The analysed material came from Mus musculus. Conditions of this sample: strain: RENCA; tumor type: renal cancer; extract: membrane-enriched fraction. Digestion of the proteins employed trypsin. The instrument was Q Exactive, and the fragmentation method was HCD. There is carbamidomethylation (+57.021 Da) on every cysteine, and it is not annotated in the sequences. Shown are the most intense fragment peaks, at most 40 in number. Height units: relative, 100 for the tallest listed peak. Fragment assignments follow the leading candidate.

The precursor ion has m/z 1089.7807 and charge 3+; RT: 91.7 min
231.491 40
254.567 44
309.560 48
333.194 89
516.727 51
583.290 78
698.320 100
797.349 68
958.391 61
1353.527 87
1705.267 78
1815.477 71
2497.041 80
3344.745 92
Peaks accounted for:
- 698.32: y5
- 333.19: y2
- 1353.53: b12
- 583.29: y4
- 797.35: b8-18
Best match: QENASGLDYQSCPTSEDCENNAVDSYWK [uncertain]